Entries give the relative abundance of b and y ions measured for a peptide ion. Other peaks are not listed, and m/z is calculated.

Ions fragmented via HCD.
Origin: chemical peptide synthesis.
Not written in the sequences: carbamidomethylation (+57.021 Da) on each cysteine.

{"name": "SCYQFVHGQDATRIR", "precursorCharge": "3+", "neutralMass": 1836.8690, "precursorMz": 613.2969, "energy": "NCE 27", "mz": [175.1190, 248.0699, 308.6981, 366.2116, 411.1333, 458.7516, 527.2811, 576.8152, 650.3495, 686.2603, 714.3787, 795.9104, 832.3859], "intensity": [12, 24, 8, 2, 5, 10, 21, 21, 44, 3, 34, 100, 2], "ann": ["y1", "b2", "y5(2+)", "y6(2+)", "b3", "y8(2+)", "y9(2+)", "y10(2+)", "y11(2+)", "b5", "y12(2+)", "y13(2+)", "b14(2+)"]}

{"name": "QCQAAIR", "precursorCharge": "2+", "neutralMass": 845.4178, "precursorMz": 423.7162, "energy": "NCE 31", "mz": [175.1190, 288.2030, 359.2401, 430.2773, 558.3358, 718.3665], "intensity": [100, 26, 67, 77, 87, 11], "ann": ["y1", "y2", "y3", "y4", "y5", "y6"]}

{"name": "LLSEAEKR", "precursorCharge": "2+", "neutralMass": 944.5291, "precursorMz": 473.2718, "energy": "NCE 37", "mz": [175.1190, 227.1754, 719.3682, 832.4523], "intensity": [12, 34, 100, 19], "ann": ["y1", "b2", "y6", "y7"]}